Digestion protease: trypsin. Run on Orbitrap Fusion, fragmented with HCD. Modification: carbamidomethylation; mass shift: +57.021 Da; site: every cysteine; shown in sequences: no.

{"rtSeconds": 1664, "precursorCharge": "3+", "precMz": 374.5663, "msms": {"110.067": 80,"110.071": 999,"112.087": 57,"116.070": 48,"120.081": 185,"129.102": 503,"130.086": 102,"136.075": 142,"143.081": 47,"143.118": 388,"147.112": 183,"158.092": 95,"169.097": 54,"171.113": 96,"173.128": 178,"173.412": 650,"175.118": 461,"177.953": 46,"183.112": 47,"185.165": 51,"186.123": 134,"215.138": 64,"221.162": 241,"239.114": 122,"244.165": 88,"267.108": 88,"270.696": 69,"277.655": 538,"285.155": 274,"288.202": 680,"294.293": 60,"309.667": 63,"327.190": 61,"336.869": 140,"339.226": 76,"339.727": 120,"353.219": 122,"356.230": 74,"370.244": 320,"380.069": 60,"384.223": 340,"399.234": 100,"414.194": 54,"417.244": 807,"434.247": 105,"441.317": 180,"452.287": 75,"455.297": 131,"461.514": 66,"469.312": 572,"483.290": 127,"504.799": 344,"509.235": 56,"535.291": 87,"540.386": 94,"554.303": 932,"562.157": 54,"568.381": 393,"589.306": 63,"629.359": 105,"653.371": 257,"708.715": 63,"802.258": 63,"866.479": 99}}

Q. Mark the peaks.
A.
m/z 175.12: y1 +R
m/z 288.20: y2 +L
m/z 417.24: y3 +E
m/z 554.30: y4 +H
m/z 277.66: y4^2+
m/z 653.37: y5 +V
m/z 327.19: y5^2+
m/z 866.48: y7 +NV
m/z 504.80: y8^2+ +K(+14.02)
m/z 336.87: y8^3+
m/z 370.24: b3 +IK(+14.02)N
m/z 469.31: b4 +V
m/z 568.38: b5 +V
m/z 353.22: b6^2+ +H
m/z 158.09: y1-NH3
m/z 399.23: y3-H2O
m/z 452.29: b4-NH3
m/z 441.32: a4
m/z 540.39: a5
m/z 239.11: HE-CO internal
m/z 267.11: HE internal
m/z 356.23: K(+14.02)NV internal
m/z 455.30: K(+14.02)NVV internal
m/z 110.07: imm(H)
m/z 112.09: imm(R-NH3)

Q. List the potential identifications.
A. IK(+14.02)NVVHELR
Est. probability: 0.90